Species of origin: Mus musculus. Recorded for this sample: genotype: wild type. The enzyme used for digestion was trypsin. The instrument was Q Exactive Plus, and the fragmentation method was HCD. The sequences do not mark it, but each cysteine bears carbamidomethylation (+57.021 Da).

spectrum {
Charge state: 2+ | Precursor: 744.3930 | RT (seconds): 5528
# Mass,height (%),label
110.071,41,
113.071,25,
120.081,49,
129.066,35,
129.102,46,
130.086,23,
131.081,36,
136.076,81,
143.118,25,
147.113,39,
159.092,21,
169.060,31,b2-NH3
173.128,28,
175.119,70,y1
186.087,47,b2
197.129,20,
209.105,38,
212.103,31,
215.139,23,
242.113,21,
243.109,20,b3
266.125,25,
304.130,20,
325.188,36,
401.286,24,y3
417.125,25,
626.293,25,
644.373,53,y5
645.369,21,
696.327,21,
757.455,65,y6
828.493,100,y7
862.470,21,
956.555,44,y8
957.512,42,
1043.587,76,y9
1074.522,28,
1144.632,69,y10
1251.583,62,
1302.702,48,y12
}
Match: GQGTTSQAIQDIIR
Match confidence: 0.99
Modified residues: none; Calculated mass: 1486.7740 Da; Precursor mass error: -1.7 ppm; Share of listed intensity explained: 42%; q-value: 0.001; Taxon: Mus musculus; Precursor neutral mass: 1486.771 Da; Specificity: one end was not made by the enzyme; Order not shown by the fragments: G1-Q2, Q10-D11